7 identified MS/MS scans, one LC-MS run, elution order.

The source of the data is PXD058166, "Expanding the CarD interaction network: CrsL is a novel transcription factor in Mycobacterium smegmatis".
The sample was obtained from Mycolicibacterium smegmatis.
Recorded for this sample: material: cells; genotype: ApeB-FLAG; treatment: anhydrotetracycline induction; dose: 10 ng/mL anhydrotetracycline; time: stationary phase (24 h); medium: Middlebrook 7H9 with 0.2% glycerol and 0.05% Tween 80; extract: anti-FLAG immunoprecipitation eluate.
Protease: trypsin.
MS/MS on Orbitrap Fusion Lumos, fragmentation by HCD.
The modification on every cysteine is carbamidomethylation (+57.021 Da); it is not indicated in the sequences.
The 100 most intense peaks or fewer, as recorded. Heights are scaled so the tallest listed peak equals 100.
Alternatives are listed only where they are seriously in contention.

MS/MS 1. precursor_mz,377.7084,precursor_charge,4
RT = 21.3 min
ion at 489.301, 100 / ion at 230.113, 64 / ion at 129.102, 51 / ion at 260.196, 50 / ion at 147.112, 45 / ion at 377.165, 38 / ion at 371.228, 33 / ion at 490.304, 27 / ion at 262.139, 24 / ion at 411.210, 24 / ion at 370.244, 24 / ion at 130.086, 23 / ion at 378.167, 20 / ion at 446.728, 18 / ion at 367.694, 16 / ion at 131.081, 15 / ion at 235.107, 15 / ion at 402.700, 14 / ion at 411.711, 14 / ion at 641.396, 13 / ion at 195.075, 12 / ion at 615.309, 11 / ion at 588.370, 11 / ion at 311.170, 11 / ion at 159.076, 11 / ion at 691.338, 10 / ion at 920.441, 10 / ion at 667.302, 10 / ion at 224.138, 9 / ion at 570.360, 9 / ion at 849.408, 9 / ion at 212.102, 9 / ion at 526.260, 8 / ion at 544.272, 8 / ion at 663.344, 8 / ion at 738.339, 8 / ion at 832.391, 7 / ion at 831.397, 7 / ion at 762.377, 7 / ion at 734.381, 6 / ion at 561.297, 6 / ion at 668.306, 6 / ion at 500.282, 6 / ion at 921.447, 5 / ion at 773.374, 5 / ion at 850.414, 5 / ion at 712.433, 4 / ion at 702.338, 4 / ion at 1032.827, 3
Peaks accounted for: y1 +K 147.11, y2 +I 260.20, y4 +TQ 489.30, y5 +V 588.37, b5 544.27, b6 +F 691.34, b8 +SA 849.41, b9 +A 920.44, y1-H2O 129.10, y1-NH3 130.09, y3-H2O 370.24, y3-NH3 371.23, y5-H2O 570.36, y6-H2O 641.40, y7-H2O 712.43, b5-H2O 526.26, b8-H2O 831.40, a6 663.34, SA-CO internal 131.08, SA internal 159.08, TQ-H2O internal 212.10, TQ internal 230.11, FS internal 235.11, y4 iso1 490.30, b8 iso1 850.41, b9 iso1 921.45
Possible identities:
1. KGDKDFSAAVTQIK, confident, 99%
Measured neutral mass: 1506.804 Da

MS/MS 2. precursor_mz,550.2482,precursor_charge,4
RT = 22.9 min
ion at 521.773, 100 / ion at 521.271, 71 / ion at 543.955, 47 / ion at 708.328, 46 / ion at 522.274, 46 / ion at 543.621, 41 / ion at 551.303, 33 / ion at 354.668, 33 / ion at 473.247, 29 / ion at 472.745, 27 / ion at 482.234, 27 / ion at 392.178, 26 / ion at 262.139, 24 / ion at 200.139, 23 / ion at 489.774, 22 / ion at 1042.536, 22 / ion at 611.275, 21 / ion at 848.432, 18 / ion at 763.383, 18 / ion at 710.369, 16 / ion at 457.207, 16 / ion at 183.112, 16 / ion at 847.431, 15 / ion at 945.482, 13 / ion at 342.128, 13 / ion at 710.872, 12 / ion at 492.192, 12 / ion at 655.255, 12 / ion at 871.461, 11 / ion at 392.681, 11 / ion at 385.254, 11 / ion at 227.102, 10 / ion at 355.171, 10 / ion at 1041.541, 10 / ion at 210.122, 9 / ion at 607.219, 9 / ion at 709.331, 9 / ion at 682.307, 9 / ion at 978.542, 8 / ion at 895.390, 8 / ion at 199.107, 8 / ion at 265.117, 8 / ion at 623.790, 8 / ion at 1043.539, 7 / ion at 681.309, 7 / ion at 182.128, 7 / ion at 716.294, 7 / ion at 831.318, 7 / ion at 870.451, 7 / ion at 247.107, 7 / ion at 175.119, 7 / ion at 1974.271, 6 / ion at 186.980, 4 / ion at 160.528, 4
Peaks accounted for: y1 +R 175.12, y4 +SGY 482.23, y5 +E 611.28, y6 +P 708.33, y6²⁺ 354.67, b7 763.38, b12²⁺ 623.79, b13²⁺ +D 681.31, y6²⁺ iso1 355.17, y6 iso1 709.33
Possible identities:
1. GRHSIPDPEDAADEPESGYR, fairly confident, 90%
Protein's organism: Mycolicibacterium smegmatis
Measured neutral mass: 2196.964 Da

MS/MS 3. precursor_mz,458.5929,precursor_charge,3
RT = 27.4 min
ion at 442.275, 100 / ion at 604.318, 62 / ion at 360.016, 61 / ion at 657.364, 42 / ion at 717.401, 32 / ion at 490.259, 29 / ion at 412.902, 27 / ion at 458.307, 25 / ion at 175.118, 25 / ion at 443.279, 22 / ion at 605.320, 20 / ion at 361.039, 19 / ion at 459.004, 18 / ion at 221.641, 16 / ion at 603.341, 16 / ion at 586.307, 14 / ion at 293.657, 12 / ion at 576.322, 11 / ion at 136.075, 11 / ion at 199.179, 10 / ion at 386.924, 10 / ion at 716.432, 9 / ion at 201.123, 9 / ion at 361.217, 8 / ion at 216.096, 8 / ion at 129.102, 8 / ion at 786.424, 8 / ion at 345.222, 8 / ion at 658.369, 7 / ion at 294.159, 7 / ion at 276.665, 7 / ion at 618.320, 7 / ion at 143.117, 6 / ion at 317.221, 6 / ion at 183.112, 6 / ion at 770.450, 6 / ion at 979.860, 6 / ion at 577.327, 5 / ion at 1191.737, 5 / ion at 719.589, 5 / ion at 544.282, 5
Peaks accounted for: y1 +R 175.12, y3 +GL 345.22, y4 +P 442.28, y4²⁺ 221.64, y6 +SQ 657.36, y7 +L 770.45, b5 604.32, b6 +L 717.40, b5-H2O 586.31, b5-H2O²⁺ 293.66, b7-H2O 786.42, a5 576.32, LS-H2O internal 183.11, LS internal 201.12, SQ internal 216.10, immonium Y 136.08, b5-H2O²⁺ iso1 294.16, y4 iso1 443.28, a5 iso1 577.33, b5 iso1 605.32, y6 iso1 658.37
Possible identities:
1. NRGYLLSQPGLR, fairly confident, 90%
Protein's organism: Mycolicibacterium smegmatis
Measured neutral mass: 1372.757 Da

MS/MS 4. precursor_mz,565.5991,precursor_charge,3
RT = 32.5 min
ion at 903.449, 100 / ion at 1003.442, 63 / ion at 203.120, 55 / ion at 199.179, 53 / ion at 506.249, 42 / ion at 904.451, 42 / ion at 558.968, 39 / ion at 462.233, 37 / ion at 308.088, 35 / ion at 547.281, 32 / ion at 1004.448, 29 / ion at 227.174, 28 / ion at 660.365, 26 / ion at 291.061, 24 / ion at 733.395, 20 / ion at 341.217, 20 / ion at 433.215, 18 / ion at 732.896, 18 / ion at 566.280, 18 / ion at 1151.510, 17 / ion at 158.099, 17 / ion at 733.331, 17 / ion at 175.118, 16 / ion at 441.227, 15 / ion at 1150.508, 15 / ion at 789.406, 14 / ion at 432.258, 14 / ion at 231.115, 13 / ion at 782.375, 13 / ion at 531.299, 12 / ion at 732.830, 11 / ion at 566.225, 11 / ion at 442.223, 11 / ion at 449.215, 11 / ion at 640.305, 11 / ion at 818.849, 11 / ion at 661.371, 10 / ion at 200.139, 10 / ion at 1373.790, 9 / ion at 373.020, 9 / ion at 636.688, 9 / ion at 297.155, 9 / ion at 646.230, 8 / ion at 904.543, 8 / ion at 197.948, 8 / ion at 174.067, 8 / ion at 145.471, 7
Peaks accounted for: y9 1003.44, y10 +F 1150.51, y13²⁺ +DAK 732.83, y14²⁺ +V 782.38, b2 +MV 231.12, b7 789.41, a2 203.12, DAKF internal 462.23, y13²⁺ iso1 733.33, y9 iso1 1004.45, y10 iso1 1151.51
Possible identities:
1. MVDAKFPDNTEGGWK, fairly confident, 90%
Measured neutral mass: 1693.775 Da

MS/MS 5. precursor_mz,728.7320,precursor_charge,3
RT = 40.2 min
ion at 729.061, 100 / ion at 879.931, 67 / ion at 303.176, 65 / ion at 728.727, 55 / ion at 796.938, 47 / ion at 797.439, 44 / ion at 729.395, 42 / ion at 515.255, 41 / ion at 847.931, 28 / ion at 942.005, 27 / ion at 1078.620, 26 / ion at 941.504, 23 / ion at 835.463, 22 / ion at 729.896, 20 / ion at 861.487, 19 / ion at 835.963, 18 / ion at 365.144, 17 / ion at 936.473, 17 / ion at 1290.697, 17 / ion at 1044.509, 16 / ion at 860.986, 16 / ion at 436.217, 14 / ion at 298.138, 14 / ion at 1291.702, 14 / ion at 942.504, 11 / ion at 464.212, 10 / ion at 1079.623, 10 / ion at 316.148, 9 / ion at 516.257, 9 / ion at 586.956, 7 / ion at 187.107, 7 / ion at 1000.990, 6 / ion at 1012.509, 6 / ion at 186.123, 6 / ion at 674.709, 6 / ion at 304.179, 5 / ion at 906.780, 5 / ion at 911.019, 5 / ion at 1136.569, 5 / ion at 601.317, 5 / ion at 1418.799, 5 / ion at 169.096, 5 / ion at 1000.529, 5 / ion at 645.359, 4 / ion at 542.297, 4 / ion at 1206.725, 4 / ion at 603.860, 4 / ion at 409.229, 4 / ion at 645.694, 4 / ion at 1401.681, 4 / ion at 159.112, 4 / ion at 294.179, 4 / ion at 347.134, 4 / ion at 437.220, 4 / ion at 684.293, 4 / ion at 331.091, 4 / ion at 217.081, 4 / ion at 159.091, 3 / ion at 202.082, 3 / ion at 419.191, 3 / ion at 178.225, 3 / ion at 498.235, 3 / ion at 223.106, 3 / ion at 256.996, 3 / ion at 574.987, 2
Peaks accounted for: y2 +QR 303.18, y4 +PD 515.26, y9²⁺ 542.30, y14²⁺ 796.94, y15²⁺ +K 860.99, y17³⁺ +NV 645.36, b3 +YSN 365.14, b4 +V 464.21, b15²⁺ 835.46, b17²⁺ +PD 941.50, b3-H2O 347.13, a2 223.11, a4 436.22, prec³⁺ 728.73, SN internal 202.08, y2 iso1 304.18, a4 iso1 437.22, y4 iso1 516.26, y17³⁺ iso1 645.69, prec³⁺ iso1 729.06, prec³⁺ iso2 729.40, y14²⁺ iso1 797.44, b15²⁺ iso1 835.96, y15²⁺ iso1 861.49, b17²⁺ iso1 942.01, b17²⁺ iso2 942.50
Possible identities:
1. YSNVKPLLGEAIRLDPDQR, fairly confident, 90%
Measured neutral mass: 2183.174 Da

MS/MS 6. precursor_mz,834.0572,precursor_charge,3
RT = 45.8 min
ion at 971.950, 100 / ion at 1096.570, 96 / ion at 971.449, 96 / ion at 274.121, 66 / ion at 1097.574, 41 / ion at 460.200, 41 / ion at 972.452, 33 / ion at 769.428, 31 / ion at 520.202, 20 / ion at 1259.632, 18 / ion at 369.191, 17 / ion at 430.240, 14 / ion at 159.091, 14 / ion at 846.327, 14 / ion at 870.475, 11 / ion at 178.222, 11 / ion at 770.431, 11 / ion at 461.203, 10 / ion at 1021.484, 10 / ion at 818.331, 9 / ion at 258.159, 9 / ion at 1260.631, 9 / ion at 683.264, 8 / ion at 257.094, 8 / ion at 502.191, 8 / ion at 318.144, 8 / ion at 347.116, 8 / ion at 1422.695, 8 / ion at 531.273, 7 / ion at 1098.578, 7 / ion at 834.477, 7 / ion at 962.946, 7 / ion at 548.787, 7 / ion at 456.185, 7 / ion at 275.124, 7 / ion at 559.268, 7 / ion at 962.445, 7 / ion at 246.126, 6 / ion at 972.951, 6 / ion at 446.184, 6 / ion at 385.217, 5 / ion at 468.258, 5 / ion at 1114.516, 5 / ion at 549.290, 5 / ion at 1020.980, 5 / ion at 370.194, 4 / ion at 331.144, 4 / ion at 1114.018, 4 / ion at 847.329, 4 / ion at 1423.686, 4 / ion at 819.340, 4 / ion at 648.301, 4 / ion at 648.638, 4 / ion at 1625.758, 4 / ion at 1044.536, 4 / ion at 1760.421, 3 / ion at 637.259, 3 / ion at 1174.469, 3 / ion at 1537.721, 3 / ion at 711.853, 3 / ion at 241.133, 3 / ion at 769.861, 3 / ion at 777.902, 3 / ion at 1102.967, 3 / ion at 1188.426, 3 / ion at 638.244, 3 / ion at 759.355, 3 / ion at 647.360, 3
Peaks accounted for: y4 430.24, y8 769.43, y8²⁺ 385.22, y9 +T 870.48, y11 +PE 1096.57, y11²⁺ 548.79, y12 +Y 1259.63, y13 +Y 1422.70, y13²⁺ 711.85, y14 +D 1537.72, y18²⁺ 971.45, y19²⁺ +V 1020.98, y20²⁺ +W 1114.02, b2 +LC 274.12, b3 +W 460.20, b4 +V 559.27, y18-H2O²⁺ 962.45, a2 246.13, a4 531.27, PGY internal 318.14, CW internal 347.12, CWV internal 446.18, PGYSD internal 520.20, PGYSDY internal 683.26, immonium W 159.09, b2 iso1 275.12, b3 iso1 461.20, y11²⁺ iso1 549.29, y8 iso1 770.43, y18-H2O²⁺ iso1 962.95, y18²⁺ iso1 971.95, y18²⁺ iso2 972.45, y18²⁺ iso3 972.95, y19²⁺ iso1 1021.48, y11 iso1 1097.57, y11 iso2 1098.58, y20²⁺ iso1 1114.52, y12 iso1 1260.63
Possible identities:
1. LCWVPGYSDYYPETPGGKPTGR, fairly confident, 90%
Protein's organism: Mycolicibacterium smegmatis
Measured neutral mass: 2499.150 Da

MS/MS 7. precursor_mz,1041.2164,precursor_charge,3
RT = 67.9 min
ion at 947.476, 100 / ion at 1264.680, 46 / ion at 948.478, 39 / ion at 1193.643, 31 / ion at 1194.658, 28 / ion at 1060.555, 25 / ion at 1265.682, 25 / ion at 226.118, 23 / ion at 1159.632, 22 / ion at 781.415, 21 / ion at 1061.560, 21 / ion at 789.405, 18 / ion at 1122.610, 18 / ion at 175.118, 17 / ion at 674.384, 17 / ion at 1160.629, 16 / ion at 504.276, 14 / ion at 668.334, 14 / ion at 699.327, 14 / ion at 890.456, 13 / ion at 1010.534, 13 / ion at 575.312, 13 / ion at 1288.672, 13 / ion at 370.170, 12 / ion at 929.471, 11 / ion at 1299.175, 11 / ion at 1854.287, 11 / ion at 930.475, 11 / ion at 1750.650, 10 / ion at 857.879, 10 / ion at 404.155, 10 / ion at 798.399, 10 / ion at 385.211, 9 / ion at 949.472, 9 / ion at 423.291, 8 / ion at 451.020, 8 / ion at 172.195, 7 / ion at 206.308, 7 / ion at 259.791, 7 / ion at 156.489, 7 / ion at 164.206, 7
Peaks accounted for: y1 +R 175.12, y4 +TLD 504.28, y5 +A 575.31, y6 +V 674.38, y7 +D 789.41, y8 +T 890.46, y9 +G 947.48, y10 +L 1060.56, y11 +V 1159.63, y12 +E 1288.67, y18²⁺ 929.47, b6 668.33, b7 +I 781.42, b10 +LDL 1122.61, b11 +A 1193.64, b12 +A 1264.68, b4-H2O 385.21, PQ internal 226.12, PQSG internal 370.17, y9 iso1 948.48, y10 iso1 1061.56, y11 iso1 1160.63, b12 iso1 1265.68
Possible identities:
1. STTLHQILDLAAPQSGSIEVLGTDVATLDR, confident, 99%
Protein's organism: Mycolicibacterium smegmatis
Measured neutral mass: 3120.627 Da